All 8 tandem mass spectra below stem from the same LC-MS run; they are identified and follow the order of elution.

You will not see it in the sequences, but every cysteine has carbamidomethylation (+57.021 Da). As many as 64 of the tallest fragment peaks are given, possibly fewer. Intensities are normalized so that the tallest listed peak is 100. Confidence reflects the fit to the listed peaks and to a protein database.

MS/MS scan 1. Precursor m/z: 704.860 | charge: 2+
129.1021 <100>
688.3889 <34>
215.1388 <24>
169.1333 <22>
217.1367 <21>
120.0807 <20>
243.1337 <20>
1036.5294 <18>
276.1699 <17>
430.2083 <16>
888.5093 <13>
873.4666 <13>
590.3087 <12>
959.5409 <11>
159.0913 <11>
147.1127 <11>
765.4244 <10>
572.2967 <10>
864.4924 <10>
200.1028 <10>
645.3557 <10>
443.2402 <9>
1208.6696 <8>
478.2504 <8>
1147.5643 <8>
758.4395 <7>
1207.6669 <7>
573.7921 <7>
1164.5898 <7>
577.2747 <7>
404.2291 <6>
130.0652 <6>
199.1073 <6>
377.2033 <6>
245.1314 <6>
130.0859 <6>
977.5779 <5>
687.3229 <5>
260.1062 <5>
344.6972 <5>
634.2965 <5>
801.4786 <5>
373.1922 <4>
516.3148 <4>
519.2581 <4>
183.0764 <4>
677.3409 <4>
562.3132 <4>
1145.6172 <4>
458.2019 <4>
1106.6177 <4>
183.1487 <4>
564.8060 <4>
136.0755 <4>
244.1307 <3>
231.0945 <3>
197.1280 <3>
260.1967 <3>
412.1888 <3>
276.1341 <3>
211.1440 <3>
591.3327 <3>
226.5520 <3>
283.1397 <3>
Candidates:
1) LMQYDIEQQLK - firm
Mods: none
Calculated monoisotopic mass: 1407.7068 Da
Explained intensity: 36%
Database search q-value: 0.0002
Protein: Peptide chain release factor 1 (prfA, A0A7V4NGB7)
Residues whose order the peaks leave open: L1-M2
Annotated peaks: 129.1021 is y1-H2O; 130.0859 is y1-NH3; 136.0755 is immonium Y; 147.1127 is y1; 217.1367 is a2; 245.1314 is b2; 260.1967 is y2; 373.1922 is b3; 516.3148 is y4; 573.7921 is y9-H2O++; 645.3557 is y5; 758.4395 is y6; 873.4666 is y7; 1036.5294 is y8; 1147.5643 is y9-NH3; 1164.5898 is y9
Probably mixed in: LELDKKNEWASLPLTTEK, 3+, precursor 705.72. Ions: 243.1337 is b2; 377.2033 is y3; 478.2504 is y4; 591.3327 is y5; 688.3889 is y6; 959.5409 is y9; 1145.6172 is y10

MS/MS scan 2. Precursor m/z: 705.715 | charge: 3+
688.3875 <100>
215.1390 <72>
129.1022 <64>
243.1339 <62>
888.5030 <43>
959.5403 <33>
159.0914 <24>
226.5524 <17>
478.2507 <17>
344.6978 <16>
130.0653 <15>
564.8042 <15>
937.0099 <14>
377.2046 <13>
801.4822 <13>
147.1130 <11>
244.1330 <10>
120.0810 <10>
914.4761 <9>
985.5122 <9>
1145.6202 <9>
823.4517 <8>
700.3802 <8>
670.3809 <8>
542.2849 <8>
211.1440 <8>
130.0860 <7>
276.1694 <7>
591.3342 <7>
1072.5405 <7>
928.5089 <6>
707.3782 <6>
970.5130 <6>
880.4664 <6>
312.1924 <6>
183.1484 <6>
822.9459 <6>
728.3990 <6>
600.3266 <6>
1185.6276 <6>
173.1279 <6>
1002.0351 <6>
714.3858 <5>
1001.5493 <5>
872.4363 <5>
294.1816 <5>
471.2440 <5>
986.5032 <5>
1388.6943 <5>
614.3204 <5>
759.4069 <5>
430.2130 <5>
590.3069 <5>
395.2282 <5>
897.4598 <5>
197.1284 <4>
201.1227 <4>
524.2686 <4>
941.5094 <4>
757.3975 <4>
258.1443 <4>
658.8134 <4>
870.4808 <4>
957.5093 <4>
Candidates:
1) LELDKKNEWASLPLTTEK - firm
Mods: none
Calculated monoisotopic mass: 2114.1259 Da
Explained intensity: 74%
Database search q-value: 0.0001
Protein: Carbohydrate ABC transporter substrate-binding protein, CUT1 family (Ferpe_0815, H9UBN8)
Residues whose order the peaks leave open: L1-E2, N7-E8, S11-L12, T16-E17
Annotated peaks: 129.1022 is y1-H2O; 130.0860 is y1-NH3; 147.1130 is y1; 159.0914 is immonium W; 173.1279 is internal SL-CO; 183.1484 is internal LP-CO; 201.1227 is internal SL; 211.1440 is internal LP; 215.1390 is a2; 243.1339 is b2; 258.1443 is y2-H2O; 294.1816 is internal PLT-H2O; 312.1924 is internal PLT; 344.6978 is y6++; 377.2046 is y3; 471.2440 is b4; 478.2507 is y4; 542.2849 is internal PLTTE; 564.8042 is y10-NH3++; 591.3342 is y5; 614.3204 is b10++; 670.3809 is y6-H2O; 688.3875 is y6; 714.3858 is b12++; 822.9459 is y14++; 823.4517 is y14++ iso1; 880.4664 is y15++; 888.5030 is y8; 937.0099 is y16++; 959.5403 is y9; 970.5130 is b8; 1145.6202 is y10; 1388.6943 is y12

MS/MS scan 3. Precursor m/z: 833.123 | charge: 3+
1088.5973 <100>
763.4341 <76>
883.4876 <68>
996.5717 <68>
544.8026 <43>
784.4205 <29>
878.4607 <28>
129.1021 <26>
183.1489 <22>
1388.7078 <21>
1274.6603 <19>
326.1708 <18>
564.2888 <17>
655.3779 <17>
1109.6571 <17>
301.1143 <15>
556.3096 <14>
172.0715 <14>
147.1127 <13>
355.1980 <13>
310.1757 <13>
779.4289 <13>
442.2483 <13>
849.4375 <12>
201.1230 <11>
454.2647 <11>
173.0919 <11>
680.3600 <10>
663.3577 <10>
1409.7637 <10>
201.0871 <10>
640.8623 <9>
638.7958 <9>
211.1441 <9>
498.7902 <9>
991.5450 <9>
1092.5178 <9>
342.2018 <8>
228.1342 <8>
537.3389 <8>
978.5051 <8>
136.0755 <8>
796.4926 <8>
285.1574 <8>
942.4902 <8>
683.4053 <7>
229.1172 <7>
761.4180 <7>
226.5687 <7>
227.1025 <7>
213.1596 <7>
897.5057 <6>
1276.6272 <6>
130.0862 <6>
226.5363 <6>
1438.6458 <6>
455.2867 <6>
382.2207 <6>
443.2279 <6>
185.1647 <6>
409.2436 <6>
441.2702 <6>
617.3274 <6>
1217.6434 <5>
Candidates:
1) AEGGKLVEVLINGEPIDPEKVYK - firm
Mods: none
Calculated monoisotopic mass: 2496.3476 Da
Explained intensity: 86%
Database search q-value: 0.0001
Protein: 5'-nucleotidase/2',3'-cyclic phosphodiesterase-like hydrolase (Ferpe_0915, H9UBY3)
Residues whose order the peaks leave open: A1-E2, G3-K5, P18-E19
Annotated peaks: 129.1021 is y1-H2O; 130.0862 is y1-NH3; 136.0755 is immonium Y; 147.1127 is y1; 172.0715 is internal NG; 173.0919 is a2; 183.1489 is internal PI-CO; 185.1647 is internal LV-CO; 201.0871 is b2; 201.1230 is internal VE-CO; 211.1441 is internal PI; 213.1596 is internal LV; 227.1025 is internal EP; 228.1342 is internal IN; 229.1172 is internal VE; 285.1574 is internal ING; 301.1143 is internal NGE; 310.1757 is y2; 326.1708 is internal PID; 342.2018 is internal LVE; 355.1980 is internal PEK; 382.2207 is y6++; 409.2436 is y3; 441.2702 is internal LVEV; 442.2483 is b9++; 443.2279 is b5; 454.2647 is internal PEKV; 455.2867 is internal EVLI; 498.7902 is b10++; 537.3389 is y4; 544.8026 is y9++; 556.3096 is b6; 617.3274 is internal PEKVY; 640.8623 is b13++; 655.3779 is b7; 680.3600 is internal PIDPEK; 763.4341 is y6; 784.4205 is b8; 878.4607 is y7; 883.4876 is b9; 991.5450 is y8; 996.5717 is b10; 1088.5973 is y9; 1109.6571 is b11; 1217.6434 is y10; 1274.6603 is y11; 1388.7078 is y12; 1409.7637 is b14

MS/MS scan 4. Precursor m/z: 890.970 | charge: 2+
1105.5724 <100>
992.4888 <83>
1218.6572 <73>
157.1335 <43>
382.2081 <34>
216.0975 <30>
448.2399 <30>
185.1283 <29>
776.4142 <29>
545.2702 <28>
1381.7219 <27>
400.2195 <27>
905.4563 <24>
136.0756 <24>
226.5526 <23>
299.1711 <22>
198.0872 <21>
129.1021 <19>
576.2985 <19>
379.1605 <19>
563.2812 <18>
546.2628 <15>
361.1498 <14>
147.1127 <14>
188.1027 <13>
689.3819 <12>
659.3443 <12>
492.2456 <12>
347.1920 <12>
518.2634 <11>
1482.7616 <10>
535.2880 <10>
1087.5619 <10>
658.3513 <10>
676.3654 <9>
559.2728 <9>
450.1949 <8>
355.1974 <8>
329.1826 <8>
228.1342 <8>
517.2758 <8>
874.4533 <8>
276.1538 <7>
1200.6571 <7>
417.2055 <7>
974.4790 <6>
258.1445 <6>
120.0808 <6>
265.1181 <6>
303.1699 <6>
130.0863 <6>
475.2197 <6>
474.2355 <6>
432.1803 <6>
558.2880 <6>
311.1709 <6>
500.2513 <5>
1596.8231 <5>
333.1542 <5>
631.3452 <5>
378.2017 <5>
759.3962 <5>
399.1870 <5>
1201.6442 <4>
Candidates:
1) AINTYILSESLQTAEK - firm
Mods: none
Calculated monoisotopic mass: 1779.9254 Da
Explained intensity: 86%
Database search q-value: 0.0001
Protein: ABC-type multidrug transport system, ATPase and permease component (Ferpe_1153, H9UCL0)
Residues whose order the peaks leave open: A1-I2
Annotated peaks: 129.1021 is y1-H2O; 130.0863 is y1-NH3; 136.0756 is immonium Y; 147.1127 is y1; 157.1335 is a2; 185.1283 is b2; 188.1027 is internal NT-CO; 198.0872 is internal NT-H2O; 216.0975 is internal NT; 228.1342 is internal IN; 258.1445 is y2-H2O; 265.1181 is internal TY; 276.1538 is y2; 299.1711 is b3; 329.1826 is y3-H2O; 347.1920 is y3; 361.1498 is internal NTY-H2O; 378.2017 is internal TYI; 379.1605 is internal NTY; 382.2081 is b4-H2O; 400.2195 is b4; 448.2399 is y4; 492.2456 is internal INTY; 535.2880 is a5; 545.2702 is b5-H2O; 558.2880 is y5-H2O; 559.2728 is y5-NH3; 563.2812 is b5; 576.2985 is y5; 658.3513 is b6-H2O; 659.3443 is b6-NH3; 676.3654 is b6; 689.3819 is y6; 776.4142 is y7; 905.4563 is y8; 974.4790 is y9-H2O; 992.4888 is y9; 1087.5619 is y10-H2O; 1105.5724 is y10; 1200.6571 is y11-H2O; 1218.6572 is y11; 1381.7219 is y12; 1482.7616 is y13; 1596.8231 is y14

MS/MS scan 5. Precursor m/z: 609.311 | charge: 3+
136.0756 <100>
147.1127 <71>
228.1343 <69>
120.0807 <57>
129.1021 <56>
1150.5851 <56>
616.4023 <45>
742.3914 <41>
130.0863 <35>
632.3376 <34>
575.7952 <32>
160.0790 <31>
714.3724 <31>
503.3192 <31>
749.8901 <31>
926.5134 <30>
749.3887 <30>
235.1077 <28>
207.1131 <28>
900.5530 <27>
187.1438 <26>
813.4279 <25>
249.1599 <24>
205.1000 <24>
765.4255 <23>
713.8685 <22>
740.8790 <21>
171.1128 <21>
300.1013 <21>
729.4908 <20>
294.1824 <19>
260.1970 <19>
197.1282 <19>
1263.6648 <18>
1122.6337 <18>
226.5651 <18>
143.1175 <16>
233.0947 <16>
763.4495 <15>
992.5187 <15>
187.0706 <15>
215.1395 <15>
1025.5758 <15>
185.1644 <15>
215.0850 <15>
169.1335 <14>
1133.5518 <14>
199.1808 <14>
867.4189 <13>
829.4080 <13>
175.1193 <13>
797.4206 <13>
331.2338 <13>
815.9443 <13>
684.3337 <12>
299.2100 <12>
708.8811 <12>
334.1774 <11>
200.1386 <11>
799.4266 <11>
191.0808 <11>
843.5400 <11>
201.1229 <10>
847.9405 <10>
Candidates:
1) MTLLDDM(+15.99)REVFGAALK - good
Mods: oxidation on M7
Calculated monoisotopic mass: 1824.9114 Da
Explained intensity: 24%
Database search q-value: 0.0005
Protein: Spermidine/putrescine-binding periplasmic protein (Ferpe_1698, H9UE12)
Residues whose order the peaks leave open: L4-A13
Annotated peaks: 120.0807 is immonium F; 129.1021 is y1-H2O; 130.0863 is y1-NH3; 147.1127 is y1; 205.1000 is a2; 215.0850 is b2-H2O; 233.0947 is b2; 260.1970 is y2; 331.2338 is y3; 708.8811 is y13-CH4SO++; 740.8790 is y13++; 797.4206 is y14++; 815.9443 is y15-CH4SO++; 847.9405 is y15++
Probably mixed in: GGLVAYLGTNDLREAFK, 3+, precursor 608.66. Ions: 228.1343 is b3; 294.1824 is y2; 763.4495 is y6; 992.5187 is y8; 1150.5851 is y10; 1263.6648 is y11

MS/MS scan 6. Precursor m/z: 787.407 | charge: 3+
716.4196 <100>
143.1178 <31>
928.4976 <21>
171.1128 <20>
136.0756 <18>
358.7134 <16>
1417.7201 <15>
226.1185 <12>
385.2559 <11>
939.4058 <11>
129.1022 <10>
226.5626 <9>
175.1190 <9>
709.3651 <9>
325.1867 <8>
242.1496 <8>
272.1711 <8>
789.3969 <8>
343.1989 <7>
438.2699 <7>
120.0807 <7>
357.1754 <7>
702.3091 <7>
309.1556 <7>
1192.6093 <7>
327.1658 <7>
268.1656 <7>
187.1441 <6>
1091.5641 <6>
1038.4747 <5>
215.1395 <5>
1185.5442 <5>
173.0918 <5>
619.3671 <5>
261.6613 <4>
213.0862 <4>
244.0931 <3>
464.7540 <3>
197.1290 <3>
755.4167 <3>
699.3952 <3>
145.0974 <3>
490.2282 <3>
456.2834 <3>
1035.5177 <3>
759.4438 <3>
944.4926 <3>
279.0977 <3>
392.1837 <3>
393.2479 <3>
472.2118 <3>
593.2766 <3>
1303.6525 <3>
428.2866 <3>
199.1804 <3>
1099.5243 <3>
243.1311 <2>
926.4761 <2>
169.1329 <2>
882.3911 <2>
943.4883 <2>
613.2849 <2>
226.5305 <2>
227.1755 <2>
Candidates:
1) GIATLLENMPQTYPDPPHPIR - firm
Mods: none
Calculated monoisotopic mass: 2359.1995 Da
Explained intensity: 79%
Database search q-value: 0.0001
Protein: Iron only hydrogenase large subunit (Ferpe_0857, H9UBS8)
Residues whose order the peaks leave open: G1-I2, L6-M9, P10-Q11, P14-D15, P19-I20
Annotated peaks: 136.0756 is immonium Y; 143.1178 is a2; 145.0974 is internal AT-CO; 171.1128 is b2; 173.0918 is internal AT; 175.1190 is y1; 187.1441 is internal TL-CO; 197.1290 is internal TL-H2O; 199.1804 is internal LL-CO; 213.0862 is internal PD; 215.1395 is internal TL; 226.1185 is internal PQ; 227.1755 is internal LL; 242.1496 is b3; 244.0931 is internal EN; 261.6613 is y4++; 309.1556 is internal PQT-H2O; 325.1867 is b4-H2O; 327.1658 is internal PQT; 343.1989 is b4; 357.1754 is internal LEN; 358.7134 is y6++; 385.2559 is y3; 428.2866 is a5; 438.2699 is b5-H2O; 456.2834 is b5; 464.7540 is y8++; 490.2282 is internal PQTY; 619.3671 is y5; 699.3952 is y6-NH3; 702.3091 is internal PQTYPD; 709.3651 is y12++; 716.4196 is y6; 928.4976 is y8; 943.4883 is b9; 944.4926 is b9 iso1; 1091.5641 is y9; 1192.6093 is y10; 1303.6525 is y11-NH3; 1417.7201 is y12

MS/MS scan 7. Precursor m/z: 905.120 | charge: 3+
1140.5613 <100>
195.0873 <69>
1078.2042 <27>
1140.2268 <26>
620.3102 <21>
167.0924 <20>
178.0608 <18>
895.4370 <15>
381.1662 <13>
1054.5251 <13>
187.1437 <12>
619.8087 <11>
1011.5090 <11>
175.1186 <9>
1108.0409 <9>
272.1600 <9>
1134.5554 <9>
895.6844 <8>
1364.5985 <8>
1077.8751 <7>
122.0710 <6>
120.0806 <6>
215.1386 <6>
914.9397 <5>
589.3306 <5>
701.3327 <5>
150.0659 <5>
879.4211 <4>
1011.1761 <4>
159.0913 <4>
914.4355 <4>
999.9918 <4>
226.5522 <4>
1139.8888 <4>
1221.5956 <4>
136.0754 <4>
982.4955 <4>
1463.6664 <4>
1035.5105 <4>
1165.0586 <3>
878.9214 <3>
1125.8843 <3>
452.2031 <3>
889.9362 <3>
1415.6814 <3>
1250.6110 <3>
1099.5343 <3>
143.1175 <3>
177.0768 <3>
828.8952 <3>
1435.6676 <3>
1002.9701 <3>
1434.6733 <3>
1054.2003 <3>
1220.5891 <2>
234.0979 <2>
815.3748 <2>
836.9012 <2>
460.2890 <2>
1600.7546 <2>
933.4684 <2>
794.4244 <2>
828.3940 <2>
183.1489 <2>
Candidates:
1) TLGLNPIGLSFHVGSQNYNPENWR - good
Mods: none
Calculated monoisotopic mass: 2712.3408 Da
Explained intensity: 16%
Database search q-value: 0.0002
Protein: ornithine decarboxylase (Ferpe_0471, H9UAR7)
Residues whose order the peaks leave open: T1-L2, P6-I7, G8-H12, G14-Y18, P20-W23
Annotated peaks: 120.0806 is immonium F; 136.0754 is immonium Y; 159.0913 is immonium W; 175.1186 is y1; 187.1437 is a2; 215.1386 is b2; 272.1600 is b3; 701.3327 is y5; 815.3748 is y6; 1002.9701 is y17++; 1099.5343 is y19-NH3++; 1108.0409 is y19++; 1165.0586 is y20++; 1221.5956 is y21++; 1364.5985 is y11; 1463.6664 is y12

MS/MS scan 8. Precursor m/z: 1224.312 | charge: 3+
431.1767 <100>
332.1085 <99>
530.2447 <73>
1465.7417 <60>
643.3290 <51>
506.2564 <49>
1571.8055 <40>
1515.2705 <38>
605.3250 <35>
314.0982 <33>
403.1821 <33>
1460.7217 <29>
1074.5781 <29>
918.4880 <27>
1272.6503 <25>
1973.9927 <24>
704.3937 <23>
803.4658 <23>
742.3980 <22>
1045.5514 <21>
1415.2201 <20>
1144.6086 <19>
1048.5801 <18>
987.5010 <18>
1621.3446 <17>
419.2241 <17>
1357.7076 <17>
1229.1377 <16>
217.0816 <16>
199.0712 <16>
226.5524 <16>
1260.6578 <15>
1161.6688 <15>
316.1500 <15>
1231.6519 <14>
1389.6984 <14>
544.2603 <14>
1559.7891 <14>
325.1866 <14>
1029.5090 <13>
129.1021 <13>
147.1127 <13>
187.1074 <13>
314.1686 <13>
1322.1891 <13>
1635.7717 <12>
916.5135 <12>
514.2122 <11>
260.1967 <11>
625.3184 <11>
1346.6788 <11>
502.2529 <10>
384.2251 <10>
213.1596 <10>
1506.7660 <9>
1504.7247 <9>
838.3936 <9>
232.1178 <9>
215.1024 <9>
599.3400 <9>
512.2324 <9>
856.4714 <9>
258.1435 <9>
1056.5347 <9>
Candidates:
1) VGNLIFFSGILPINPETGELVNDSVENATEQILK - good
Mods: none
Calculated monoisotopic mass: 3669.9142 Da
Explained intensity: 13%
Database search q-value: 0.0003
Protein: Endoribonuclease L-PSP, putative (Ferpe_0215, H9UA23)
Residues whose order the peaks leave open: V1-L4, I5-I10, P12-L20, S24-V25, N27-I32
Annotated peaks: 129.1021 is a2; 147.1127 is y1; 260.1967 is y2; 384.2251 is b4; 916.5135 is y8; 1045.5514 is y9; 1048.5801 is b10; 1161.6688 is b11; 1231.6519 is y11; 1346.6788 is y12; 1460.7217 is y13; 1559.7891 is y14

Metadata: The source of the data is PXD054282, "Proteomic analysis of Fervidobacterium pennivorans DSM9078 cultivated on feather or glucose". Taxon: Fervidobacterium pennivorans DSM 9078. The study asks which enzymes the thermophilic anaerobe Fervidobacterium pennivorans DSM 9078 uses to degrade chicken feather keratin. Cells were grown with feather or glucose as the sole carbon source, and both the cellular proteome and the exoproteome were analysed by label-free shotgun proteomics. Protein digestion was performed with trypsin. These spectra were measured on Orbitrap Exploris 480.